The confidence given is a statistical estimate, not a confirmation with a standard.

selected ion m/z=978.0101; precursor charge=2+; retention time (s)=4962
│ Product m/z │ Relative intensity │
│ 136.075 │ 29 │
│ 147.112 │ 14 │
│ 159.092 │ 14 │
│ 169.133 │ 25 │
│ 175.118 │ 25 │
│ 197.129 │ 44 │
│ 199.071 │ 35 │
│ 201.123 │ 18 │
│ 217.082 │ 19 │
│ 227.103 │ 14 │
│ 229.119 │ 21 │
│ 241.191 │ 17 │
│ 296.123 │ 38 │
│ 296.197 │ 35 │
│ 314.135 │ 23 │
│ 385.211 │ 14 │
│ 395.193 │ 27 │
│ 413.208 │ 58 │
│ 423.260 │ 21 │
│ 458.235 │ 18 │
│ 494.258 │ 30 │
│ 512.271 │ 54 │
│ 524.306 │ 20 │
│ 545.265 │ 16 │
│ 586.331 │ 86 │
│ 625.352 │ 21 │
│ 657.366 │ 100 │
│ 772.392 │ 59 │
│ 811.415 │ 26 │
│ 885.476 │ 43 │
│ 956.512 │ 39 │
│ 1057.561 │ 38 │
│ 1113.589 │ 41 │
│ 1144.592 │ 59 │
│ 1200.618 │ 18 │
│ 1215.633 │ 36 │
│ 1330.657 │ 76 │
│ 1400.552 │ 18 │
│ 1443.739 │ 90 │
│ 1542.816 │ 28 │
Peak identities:
- y1 +R, 175.118
- y5, 586.331
- y6 +A, 657.366
- y7 +D, 772.392
- y8 +I, 885.476
- y9 +A, 956.512
- y10 +T, 1057.561
- y11 +S, 1144.592
- y12 +A, 1215.633
- y13 +D, 1330.657
- y14 +I, 1443.739
- y15 +V, 1542.816
- b2 +[Acetyl]-SS, 217.082
- b3 +P, 314.135
- b4 +V, 413.208
- b5 +V, 512.271
- b6 +I, 625.352
- b8 +DA, 811.415
- b2-H2O, 199.071
- b3-H2O, 296.123
- b4-H2O, 395.193
- b5-H2O, 494.258
- int. PV-CO, 169.133
- int. PV, 197.129
- int. ID-CO, 201.123
- int. ID, 229.119
- int. PVV, 296.197
- int. PVVID, 524.306
Proposed sequence: [Acetyl]-SSPVVIDASTAIDAPSNLR (confidence 85%)
Formula: C83H139N23O31 | Source protein: Fibronectin (FN1, P02751) | Protein's organism: Homo sapiens | Residues whose order the peaks leave open: S1-S2, P15-L18

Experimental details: Taxon: Homo sapiens. Conditions of this sample: material: wound fluid; clinical group: fingertip amputation wound; treatment: silicone finger cap. Proteins were digested with trypsin. Mass spectrometer: Q Exactive HF.